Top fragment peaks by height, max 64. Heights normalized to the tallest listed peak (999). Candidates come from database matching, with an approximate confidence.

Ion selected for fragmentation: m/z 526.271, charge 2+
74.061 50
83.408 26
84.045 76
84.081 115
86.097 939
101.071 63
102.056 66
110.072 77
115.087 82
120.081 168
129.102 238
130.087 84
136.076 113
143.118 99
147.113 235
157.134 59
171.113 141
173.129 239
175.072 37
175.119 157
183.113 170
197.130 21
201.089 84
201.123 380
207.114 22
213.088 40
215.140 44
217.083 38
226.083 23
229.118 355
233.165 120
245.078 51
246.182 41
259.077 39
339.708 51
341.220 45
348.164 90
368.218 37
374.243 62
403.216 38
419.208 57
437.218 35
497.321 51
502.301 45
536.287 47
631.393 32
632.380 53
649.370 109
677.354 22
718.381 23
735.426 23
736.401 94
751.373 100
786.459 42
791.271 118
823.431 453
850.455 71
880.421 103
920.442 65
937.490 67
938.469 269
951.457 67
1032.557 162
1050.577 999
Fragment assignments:
y1	147.11
y2	246.18
y3	374.24
y4	502.30
y5	649.37
y6	736.40
y7	823.43
y8	938.47
b2	229.12
y1-18	129.10
y1-17	130.09
y6-18	718.38
y7-18^2	403.22
y8-18	920.44
a2	201.12
SS internal	175.07
immonium Q-17	84.05
immonium K-17	84.08
immonium L/I	86.10
immonium Q	101.07
immonium F	120.08
Assignment: LDSSFQQVK
Match confidence: strong
Not ruled out: none
Modifications: none; Formula: C46H74N12O16; Backbone bonds with an ion: 8 of 8; Observed mass: 1050.527 Da; Order taken from the database: none

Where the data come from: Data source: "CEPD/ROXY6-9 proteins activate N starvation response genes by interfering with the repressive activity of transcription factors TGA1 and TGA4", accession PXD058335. Sample origin: Arabidopsis thaliana. Sample details: strain: Col-0; material: root; treatment: biotin 150 µM, 1 h; extract: streptavidin pull-down of biotinylated proteins. Enzyme used for proteolysis: trypsin. MS/MS acquired on Q Exactive HF. Note that fragments of known charge are reported as if singly charged.